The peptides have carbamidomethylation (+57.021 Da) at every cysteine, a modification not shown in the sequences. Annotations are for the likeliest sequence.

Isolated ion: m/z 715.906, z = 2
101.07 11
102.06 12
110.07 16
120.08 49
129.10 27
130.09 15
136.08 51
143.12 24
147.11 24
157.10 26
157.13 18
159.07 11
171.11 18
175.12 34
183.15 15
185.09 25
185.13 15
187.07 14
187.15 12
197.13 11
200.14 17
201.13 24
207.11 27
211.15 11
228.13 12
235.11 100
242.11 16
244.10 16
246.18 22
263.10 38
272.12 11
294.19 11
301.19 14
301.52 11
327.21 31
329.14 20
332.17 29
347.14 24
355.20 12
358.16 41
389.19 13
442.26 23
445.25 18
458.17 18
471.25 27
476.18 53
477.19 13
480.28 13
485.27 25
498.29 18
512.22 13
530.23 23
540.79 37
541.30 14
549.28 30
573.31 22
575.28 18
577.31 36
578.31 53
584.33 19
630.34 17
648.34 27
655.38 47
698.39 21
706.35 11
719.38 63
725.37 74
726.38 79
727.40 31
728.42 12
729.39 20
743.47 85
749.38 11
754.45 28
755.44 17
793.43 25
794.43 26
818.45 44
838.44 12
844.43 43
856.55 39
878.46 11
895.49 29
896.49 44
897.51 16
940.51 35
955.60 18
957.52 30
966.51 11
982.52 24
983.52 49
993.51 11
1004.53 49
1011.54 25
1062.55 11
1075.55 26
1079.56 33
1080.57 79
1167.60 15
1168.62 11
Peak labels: imm E = 102.06, imm F = 120.08, y1-H2O = 129.10, y1-NH3 = 130.09, y1 = 147.11, y2 = 246.18, b3 = 347.14, b4-H2O = 458.17, b4 = 476.18, y7 = 743.47, y8 = 856.55, b11-H2O = 1167.60
Suggested sequence: (fo)-FGNEVIPVTVTVK [speculative]

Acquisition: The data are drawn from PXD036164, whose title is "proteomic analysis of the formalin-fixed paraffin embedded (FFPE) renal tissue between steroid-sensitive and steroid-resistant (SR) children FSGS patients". The sample originates from Homo sapiens. Sample conditions: material: kidney biopsy, formalin-fixed paraffin-embedded; clinical group: focal segmental glomerulosclerosis (children). Digest: trypsin. The instrument was Q Exactive HF, and the fragmentation method was HCD.